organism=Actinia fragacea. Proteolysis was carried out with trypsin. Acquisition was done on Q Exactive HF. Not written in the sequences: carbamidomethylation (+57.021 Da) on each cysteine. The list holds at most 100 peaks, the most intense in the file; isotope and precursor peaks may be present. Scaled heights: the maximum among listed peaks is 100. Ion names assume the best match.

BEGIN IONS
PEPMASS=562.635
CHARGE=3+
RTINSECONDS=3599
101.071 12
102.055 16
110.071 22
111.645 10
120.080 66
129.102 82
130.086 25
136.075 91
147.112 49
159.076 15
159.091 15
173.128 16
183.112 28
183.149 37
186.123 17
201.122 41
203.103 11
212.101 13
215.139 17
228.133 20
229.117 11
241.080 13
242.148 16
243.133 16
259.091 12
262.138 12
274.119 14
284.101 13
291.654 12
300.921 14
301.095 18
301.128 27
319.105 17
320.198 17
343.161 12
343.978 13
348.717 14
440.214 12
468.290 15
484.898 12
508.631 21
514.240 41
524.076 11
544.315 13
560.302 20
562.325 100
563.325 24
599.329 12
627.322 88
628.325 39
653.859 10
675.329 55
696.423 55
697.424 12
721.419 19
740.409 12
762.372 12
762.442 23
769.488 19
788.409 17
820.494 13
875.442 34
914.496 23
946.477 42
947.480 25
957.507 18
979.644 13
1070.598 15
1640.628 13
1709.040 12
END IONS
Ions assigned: y1 +K at 147.112; y2 +D at 262.138; y5 +NLA at 560.302; y6 +D at 675.329; y7 +L at 788.409; y8 +S at 875.442; y9 +A at 946.477; b2 +YH at 301.128; b4 +VN at 514.240; b5 +L at 627.322; b6 +L at 740.409; y1-H2O at 129.102; y1-NH3 at 130.086; a5 at 599.329; int. LDN at 343.161; H immonium at 110.071; Y immonium at 136.075; b5 isotope at 628.325; y9 isotope at 947.480
Possible sequences:
1) YHVNLLASLDNLADK - 0.99
Formula: C75H120N20O24
Monoisotopic mass: 1684.8784 Da
Explained intensity: 41%
Stretches of unproven order: Y1-H2, V3-N4, N11-A13